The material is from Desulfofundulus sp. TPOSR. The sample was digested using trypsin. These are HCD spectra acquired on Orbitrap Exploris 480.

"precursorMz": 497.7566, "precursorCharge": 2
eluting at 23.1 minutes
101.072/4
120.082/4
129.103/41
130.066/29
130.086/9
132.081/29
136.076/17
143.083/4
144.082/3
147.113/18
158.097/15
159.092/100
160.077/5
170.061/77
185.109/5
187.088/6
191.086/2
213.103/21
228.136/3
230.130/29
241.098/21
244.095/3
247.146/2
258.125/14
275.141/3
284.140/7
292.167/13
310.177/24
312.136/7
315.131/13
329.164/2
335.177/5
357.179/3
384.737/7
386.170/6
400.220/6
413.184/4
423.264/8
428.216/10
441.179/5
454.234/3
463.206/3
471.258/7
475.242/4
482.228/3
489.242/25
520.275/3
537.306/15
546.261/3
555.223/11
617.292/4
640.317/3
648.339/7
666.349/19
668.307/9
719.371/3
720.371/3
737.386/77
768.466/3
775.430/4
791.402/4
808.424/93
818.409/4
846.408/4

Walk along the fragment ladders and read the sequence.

The neutral mass is 993.499 Da for the 2+ precursor at m/z 497.7566.

y-ion series, C-terminus onward, starting at 19.018 (water plus a proton):
y1 147.113: +128.095 = K
y2 310.177: +163.064 = Y
y3 423.264: +113.087 = L/I
y4 537.306: +114.042 = N
y5 666.349: +129.043 = E
y6 737.386: +71.037 = A
y7 808.424: +71.038 = A
From the last y ion to the whole peptide (MH+): 186.08 = W

b ladder from the N-terminus, baseline proton = 1.007:
b2 258.125: +257.118 = a gap, perhaps A + W, or E + K, or E + Q
b3 329.164: +71.039 = A

Assigned peptide WAAENLYK, theoretical mass 993.492 Da. Caveat: nothing in these steps tells L from I.

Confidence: 0.99
Peak labels: y1-H2O 129.10, y1-NH3 130.09, Imm-Y 136.08, int(AA) 143.08, y1 147.11, Imm-W 159.09, int(NL) 228.14, a2 230.13, int(EN) 244.10, b2 258.13, y2-H2O 292.17, y2 310.18, int(AEN) 315.13, b3 329.16, int(ENL) 357.18, int(AAEN) 386.17, y3 423.26, int(AENL) 428.22, prec-NH3++ 489.24, y4-NH3 520.28, y4 537.31, b5-NH3 555.22, y5-H2O 648.34, y5 666.35, b6-NH3 668.31, y6-H2O 719.37, y6 737.39, y7-NH3 791.40, y7 808.42